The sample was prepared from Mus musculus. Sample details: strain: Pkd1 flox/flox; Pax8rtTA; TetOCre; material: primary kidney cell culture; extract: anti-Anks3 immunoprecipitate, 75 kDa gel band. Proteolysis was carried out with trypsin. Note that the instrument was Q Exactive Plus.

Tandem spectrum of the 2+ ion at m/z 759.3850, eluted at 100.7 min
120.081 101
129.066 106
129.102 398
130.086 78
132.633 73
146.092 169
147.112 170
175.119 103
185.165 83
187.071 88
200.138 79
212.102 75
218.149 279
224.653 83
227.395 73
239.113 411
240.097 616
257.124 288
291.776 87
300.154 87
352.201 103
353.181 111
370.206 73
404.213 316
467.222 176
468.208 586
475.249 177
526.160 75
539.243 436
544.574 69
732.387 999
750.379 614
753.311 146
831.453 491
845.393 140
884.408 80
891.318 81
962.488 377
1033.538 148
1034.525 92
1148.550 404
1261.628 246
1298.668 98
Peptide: QQIDAMVGSLAGEAK
Confidence: near certain, 99%
Other candidates: nothing close
Mods: none
Formula: C63H108N18O23S
Theoretical neutral mass: 1516.7555 Da
Precursor mass error: -0.1 ppm
Share of listed intensity explained: 83%
Bonds covered: 10 of 14
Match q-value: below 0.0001
Organism: Mus musculus
Neutral mass: 1516.755 Da
Residues the ladder does not order: G8-L10, G12-E13
Fragment annotation: 732.387 y8, 240.097 b2-NH3, 750.379 prec-H2O++, 468.208 b4-NH3, 831.453 y9, 539.243 b5-NH3, 239.113 b2-H2O, 1148.550 y12, 129.102 y1-H2O, 962.488 y10, 404.213 y4, 257.124 b2, 218.149 y2, 1261.628 y13, 475.249 y5, 467.222 b4-H2O, 147.112 y1, 1033.538 y11, 353.181 b3-NH3, 129.066 int AG, 352.201 b3-H2O, 187.071 int DA, 300.154 int IDA, 200.138 y2-H2O, 130.086 y1-NH3, 370.206 b3